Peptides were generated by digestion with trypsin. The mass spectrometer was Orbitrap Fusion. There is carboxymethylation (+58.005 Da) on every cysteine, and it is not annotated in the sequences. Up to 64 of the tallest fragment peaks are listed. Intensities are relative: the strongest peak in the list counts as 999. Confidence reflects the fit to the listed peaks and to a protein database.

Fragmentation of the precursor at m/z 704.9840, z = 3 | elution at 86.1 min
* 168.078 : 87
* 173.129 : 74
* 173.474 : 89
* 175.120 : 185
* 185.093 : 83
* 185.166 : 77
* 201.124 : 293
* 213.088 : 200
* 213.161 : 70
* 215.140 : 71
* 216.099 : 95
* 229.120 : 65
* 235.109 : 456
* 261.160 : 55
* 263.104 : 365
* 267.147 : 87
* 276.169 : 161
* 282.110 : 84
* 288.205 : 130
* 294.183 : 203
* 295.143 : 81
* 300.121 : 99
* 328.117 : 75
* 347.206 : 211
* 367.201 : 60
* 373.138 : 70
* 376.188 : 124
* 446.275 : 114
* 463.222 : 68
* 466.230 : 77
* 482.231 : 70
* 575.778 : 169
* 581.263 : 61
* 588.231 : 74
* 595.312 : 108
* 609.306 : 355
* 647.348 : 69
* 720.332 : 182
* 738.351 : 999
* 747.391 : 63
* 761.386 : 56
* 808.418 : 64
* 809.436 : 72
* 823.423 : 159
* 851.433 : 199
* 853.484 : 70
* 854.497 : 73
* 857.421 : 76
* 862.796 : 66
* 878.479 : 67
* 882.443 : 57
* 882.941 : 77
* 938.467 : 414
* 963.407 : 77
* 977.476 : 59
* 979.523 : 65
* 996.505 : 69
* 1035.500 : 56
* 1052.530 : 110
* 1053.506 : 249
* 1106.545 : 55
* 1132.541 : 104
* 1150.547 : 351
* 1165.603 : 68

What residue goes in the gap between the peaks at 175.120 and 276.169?
Gap: 101.049 | Match: threonine (T) | Residue mass: 101.048

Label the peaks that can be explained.
y1 +R = 175.120; y2 +T = 276.169; y3 +A = 347.206; y4 +V = 446.275; y5 +M[+31.9898] = 609.306; y6 +E = 738.351; y7 +I = 851.433; y8 +S = 938.467; y10 +PD = 1150.547; y10(2+) = 575.778; b2 +DF = 263.104; b3 +L = 376.188; b4 +S = 463.222; b9 = 963.407; y10-H2O = 1132.541; a2 = 235.109; LS-CO internal = 173.129; DP-CO internal = 185.093; LS internal = 201.124; DP internal = 213.088; SQ internal = 216.099; FL internal = 261.160; PDS-H2O internal = 282.110; PDS internal = 300.121; DPD internal = 328.117; EGAD internal = 373.138

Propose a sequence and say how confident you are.
DFLSQEGADPDSIEM[+31.9898]VATR
Estimated probability: 0.90

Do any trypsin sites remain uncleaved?
The peptide contains none.